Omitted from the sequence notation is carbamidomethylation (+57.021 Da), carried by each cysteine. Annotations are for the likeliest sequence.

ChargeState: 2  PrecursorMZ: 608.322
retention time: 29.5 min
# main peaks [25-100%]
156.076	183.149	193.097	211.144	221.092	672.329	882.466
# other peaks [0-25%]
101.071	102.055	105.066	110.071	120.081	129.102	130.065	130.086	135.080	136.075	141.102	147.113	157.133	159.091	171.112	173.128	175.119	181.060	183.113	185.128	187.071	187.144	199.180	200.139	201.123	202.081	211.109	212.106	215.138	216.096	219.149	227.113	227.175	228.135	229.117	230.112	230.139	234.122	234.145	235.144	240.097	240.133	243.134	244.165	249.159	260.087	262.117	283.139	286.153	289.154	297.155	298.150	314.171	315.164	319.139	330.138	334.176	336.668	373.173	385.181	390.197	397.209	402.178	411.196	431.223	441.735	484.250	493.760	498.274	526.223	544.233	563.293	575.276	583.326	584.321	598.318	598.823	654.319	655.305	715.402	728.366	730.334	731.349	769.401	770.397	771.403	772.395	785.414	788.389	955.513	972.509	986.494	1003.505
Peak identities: [(101.071, "imm Q"), (129.102, "y1-H2O"), (130.086, "y1-NH3"), (136.075, "imm Y"), (147.113, "y1"), (183.149, "internal IP-CO"), (193.097, "a2"), (211.144, "internal IP"), (221.092, "b2"), (283.139, "internal PGQ"), (334.176, "b3"), (336.668, "y6++"), (373.173, "y3-NH3"), (390.197, "y3"), (411.196, "internal PGQQ"), (441.735, "y8++"), (498.274, "y9++"), (526.223, "internal PGQQD"), (575.276, "y5"), (654.319, "y6-H2O"), (655.305, "y6-NH3"), (672.329, "y6"), (785.414, "y7"), (882.466, "y8")]
Top candidate: GYIPIPGQQDK (99%)
Cleavages seen: 7 of 10; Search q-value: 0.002; From protein: Myosin-10 (MYH10, P35580); Position in protein: 313-323; Order not fixed by the main ion series: G1-Y2, G7-Q8, Q9-D10

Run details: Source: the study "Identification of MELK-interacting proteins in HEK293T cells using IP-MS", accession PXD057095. Derived from Homo sapiens. Sample details: strain: HEK293T; material: cell lysate; extract: anti-FLAG immunoprecipitate, 3×FLAG peptide eluate; time: 48 h after transfection. Protease: trypsin. Instrument: Q Exactive HF, HCD.